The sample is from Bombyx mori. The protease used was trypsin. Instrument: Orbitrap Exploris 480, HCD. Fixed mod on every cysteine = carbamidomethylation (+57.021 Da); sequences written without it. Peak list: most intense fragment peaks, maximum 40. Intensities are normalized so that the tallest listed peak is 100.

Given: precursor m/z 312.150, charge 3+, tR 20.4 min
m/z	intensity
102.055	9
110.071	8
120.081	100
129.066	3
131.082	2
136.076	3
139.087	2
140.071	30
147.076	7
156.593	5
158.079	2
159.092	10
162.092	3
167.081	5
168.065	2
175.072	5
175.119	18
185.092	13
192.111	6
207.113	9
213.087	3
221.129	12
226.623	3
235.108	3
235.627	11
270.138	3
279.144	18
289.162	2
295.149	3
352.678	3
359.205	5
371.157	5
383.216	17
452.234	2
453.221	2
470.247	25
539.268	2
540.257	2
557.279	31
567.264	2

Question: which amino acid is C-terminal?
That is arginine (R).

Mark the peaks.
175.119	y1
156.593	y2^2+
383.216	y3
192.111	y3^2+
470.247	y4
235.627	y4^2+
557.279	y5
279.144	y5^2+
352.678	y6^2+
295.149	y2-NH3
452.234	y4-H2O
453.221	y4-NH3
226.623	y4-H2O^2+
539.268	y5-H2O
540.257	y5-NH3
270.138	y5-H2O^2+
213.087	b2-H2O
102.055	a1
147.076	SS-CO internal
175.072	SS internal
207.113	FS-CO internal
235.108	FS internal
110.071	imm(H)
120.081	imm(F)

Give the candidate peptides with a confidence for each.
ETFSSAHR
Reliability: very high, 99%
Also possible: none in contention

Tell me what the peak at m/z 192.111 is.
mz=192.111; ion=y3^2+; description=the last 3 residues (AHR), charge 2+

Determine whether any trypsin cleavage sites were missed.
Count: 0.

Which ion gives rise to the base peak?
m/z 120.081 is assigned as imm(F), that is, the immonium ion of phenylalanine.

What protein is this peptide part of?
6-pyruvoyl tetrahydrobiopterin synthase (692791, Q2F6C9), residues 13 to 20; number of other genes with the same peptide: 1.